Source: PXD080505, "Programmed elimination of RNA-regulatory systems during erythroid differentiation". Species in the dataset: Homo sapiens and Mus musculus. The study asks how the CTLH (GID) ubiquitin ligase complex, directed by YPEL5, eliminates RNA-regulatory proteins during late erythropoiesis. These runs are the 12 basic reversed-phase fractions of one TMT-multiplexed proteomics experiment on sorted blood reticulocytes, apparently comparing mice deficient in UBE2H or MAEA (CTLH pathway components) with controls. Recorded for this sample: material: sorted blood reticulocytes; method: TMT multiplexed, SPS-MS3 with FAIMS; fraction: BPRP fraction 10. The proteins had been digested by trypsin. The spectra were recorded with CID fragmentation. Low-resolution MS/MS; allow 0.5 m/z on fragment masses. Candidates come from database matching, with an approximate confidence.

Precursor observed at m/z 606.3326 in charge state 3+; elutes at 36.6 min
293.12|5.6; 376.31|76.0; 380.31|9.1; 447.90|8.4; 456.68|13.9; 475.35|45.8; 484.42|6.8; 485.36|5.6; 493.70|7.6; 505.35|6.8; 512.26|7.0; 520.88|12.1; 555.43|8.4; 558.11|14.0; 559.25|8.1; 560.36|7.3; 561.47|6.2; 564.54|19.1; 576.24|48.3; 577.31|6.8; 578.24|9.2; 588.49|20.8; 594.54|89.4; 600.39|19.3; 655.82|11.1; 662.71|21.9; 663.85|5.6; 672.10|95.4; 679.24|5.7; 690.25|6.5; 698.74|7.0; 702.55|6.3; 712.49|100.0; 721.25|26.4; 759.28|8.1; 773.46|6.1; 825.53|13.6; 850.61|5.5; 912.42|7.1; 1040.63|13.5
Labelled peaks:
- y(1), 376.31
- y(2), 475.35
- y(8)(2+), 578.24
- b(5), 825.53
- b(6), 912.42
- b(6)(2+), 456.68
- b(7), 1040.63
- b(7)(2+), 520.88
- b(8)(2+), 564.54
- b(10)(2+), 672.10
- b(6)-H2O(2+), 447.90
- b(8)-H2O(2+), 555.43
- y(11)(2+) or b(11)(2+), 721.25
- precursor-H2O(3+), 600.39
Putative peptide: (tmt)-FVADYSQSNTVK(tmt)
Confidence: 0.99
Lower-ranked matches: none found
Precursor mass error: -0.7 ppm
Share of listed intensity explained: 46%
Backbone bonds with an ion: 7 of 11
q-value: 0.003
Residues whose order the peaks leave open: F1-D4, N9-T10